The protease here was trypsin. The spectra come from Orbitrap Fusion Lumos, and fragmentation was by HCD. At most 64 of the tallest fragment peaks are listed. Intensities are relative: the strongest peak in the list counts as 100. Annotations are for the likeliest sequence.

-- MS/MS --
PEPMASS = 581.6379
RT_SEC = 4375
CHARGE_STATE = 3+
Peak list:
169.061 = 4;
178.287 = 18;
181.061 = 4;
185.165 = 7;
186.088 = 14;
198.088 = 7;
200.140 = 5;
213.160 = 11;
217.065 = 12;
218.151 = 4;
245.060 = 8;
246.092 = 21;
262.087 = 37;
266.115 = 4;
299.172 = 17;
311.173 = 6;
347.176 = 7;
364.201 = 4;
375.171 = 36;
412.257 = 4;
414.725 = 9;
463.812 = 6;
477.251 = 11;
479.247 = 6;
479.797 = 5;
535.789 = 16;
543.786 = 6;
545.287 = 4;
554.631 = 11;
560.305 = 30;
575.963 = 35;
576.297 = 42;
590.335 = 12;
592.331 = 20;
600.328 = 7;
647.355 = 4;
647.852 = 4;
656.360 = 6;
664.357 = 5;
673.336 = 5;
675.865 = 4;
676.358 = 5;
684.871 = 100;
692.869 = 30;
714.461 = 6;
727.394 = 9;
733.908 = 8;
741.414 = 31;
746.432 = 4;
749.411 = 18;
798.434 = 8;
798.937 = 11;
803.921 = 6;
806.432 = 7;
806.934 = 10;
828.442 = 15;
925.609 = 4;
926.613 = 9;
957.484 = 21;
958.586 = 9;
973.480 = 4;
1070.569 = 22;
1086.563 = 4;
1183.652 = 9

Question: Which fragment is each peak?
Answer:
684.87 y13(2+)
576.30 prec-17(3+)+i
262.09 b2
375.17 b3
575.96 prec-17(3+)
741.41 y14(2+)
560.31 prec-64(3+)
1070.57 y10
957.48 y9
592.33 y11(2+)
299.17 int IGQ
535.79 y10(2+)
828.44 y8
186.09 int GQ
590.34 y6
798.94 y15(2+)+i
477.25 y5
414.73 y8(2+)
727.39 y7
1183.65 y11
798.43 y15(2+)
245.06 b2-17
198.09 b2-64
347.18 a3
311.17 b3-64
656.36 y12(2+)
479.25 y9(2+)
673.34 b6
200.14 y2-18
676.36 y13-17(2+)
364.20 y7(2+)
647.85 y12-17(2+)
412.26 int IGQI
647.36 y12-18(2+)
675.87 y13-18(2+)
218.15 y2

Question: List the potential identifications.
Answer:
1) M(ox)NIGQILETHLGMAAK (confidence 99%)

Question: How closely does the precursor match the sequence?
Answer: Since the calculated m/z is 581.6358, the error works out to +3.6 ppm.

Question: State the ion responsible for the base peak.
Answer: The peak at m/z 684.871 comes from y13(2+), that is, the last 13 residues (GQILETHLGMAAK), charge 2+.

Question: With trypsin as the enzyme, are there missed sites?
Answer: None were missed.

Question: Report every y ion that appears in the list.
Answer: y2, y5, y6, y7, y8, y9, y10, y11, y12, y13, y14 and y15.